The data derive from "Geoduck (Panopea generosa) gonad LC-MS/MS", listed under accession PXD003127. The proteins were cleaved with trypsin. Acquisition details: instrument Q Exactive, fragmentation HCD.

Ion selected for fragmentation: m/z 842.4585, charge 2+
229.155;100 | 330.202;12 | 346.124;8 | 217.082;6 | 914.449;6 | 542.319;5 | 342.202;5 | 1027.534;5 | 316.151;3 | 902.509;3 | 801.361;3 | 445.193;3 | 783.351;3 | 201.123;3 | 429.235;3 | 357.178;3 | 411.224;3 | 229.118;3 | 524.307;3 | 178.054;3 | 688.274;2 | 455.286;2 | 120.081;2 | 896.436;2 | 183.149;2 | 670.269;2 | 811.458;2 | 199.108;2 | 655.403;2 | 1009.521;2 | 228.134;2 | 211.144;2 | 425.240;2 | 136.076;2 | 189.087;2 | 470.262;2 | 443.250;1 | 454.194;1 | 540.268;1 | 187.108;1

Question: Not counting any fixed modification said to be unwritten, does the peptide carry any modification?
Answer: None to report.

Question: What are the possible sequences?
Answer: SEEVQDLLLLDVTPL [99%]

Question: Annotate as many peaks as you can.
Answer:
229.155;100 y(2) | 330.202;12 y(3) | 346.124;8 b(3) | 217.082;6 b(2) | 914.449;6 b(8) | 542.319;5 unassigned | 342.202;5 internal-DLL | 1027.534;5 b(9) | 316.151;3 internal-DVT | 902.509;3 unassigned | 801.361;3 b(7) | 445.193;3 b(4) | 783.351;3 b(7)-H2O | 201.123;3 internal-VT | 429.235;3 internal-LDVT | 357.178;3 internal-EVQ | 411.224;3 unassigned | 229.118;3 internal-EV | 524.307;3 unassigned | 178.054;3 unassigned | 688.274;2 b(6) | 455.286;2 internal-DLLL | 120.081;2 unassigned | 896.436;2 b(8)-H2O | 183.149;2 unassigned | 670.269;2 b(6)-H2O | 811.458;2 unassigned | 199.108;2 internal-TP | 655.403;2 unassigned | 1009.521;2 b(9)-H2O | 228.134;2 internal-VQ | 211.144;2 y(2)-H2O | 425.240;2 unassigned | 136.076;2 unassigned | 189.087;2 a(2) | 470.262;2 internal-QDLL | 443.250;1 unassigned | 454.194;1 unassigned | 540.268;1 unassigned | 187.108;1 unassigned

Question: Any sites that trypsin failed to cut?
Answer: No site was missed.

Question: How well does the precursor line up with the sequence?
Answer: Error +2.7 ppm vs. calculated m/z 842.4562.